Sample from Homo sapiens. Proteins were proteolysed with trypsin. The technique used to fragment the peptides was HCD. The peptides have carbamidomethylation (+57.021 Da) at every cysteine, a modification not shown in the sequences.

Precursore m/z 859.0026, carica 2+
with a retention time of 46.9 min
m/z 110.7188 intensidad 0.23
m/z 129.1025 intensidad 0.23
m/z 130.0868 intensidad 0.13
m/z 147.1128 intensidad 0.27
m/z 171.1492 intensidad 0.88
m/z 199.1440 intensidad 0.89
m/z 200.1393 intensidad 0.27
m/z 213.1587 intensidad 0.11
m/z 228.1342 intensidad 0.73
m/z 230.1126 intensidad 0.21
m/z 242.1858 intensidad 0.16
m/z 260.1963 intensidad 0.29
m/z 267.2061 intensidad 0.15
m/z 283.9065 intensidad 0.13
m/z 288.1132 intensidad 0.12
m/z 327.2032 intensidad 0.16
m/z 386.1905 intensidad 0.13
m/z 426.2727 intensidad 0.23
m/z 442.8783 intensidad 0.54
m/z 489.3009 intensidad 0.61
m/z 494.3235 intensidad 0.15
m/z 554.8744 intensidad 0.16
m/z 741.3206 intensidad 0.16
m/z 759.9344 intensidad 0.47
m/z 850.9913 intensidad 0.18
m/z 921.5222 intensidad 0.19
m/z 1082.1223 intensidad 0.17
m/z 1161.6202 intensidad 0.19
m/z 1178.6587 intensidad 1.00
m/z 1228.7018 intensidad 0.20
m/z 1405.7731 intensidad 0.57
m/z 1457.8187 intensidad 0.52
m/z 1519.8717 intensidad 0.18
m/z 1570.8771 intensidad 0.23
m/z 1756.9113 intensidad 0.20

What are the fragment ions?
{"147.1128": "y1 +K", "260.1963": "y2 +L", "489.3009": "y4 +TQ", "921.5222": "y7 +RFE", "1178.6587": "y10 +SGL", "1405.7731": "y12 +NI", "759.9344": "y13^2 +I", "199.1440": "b2 +VV", "426.2727": "b4 +IN", "1228.7018": "b11", "1457.8187": "b13 +TQ", "1570.8771": "b14 +L", "129.1025": "y1-18", "130.0868": "y1-17", "242.1858": "y2-18", "1161.6202": "y10-17", "171.1492": "a2", "200.1393": "internal IN-28", "213.1587": "internal VI", "228.1342": "internal IN", "230.1126": "internal TQ", "327.2032": "internal VIN"}

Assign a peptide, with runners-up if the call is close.
VVINISGLRFETQLK
Match confidence: 0.99

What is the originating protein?
Potassium voltage-gated channel subfamily A member 1 (KCNA1, Q09470), residues 39 to 53; number of other genes with the same peptide: 2.

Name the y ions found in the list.
y1, y2, y4, y7, y10, y12 and y13.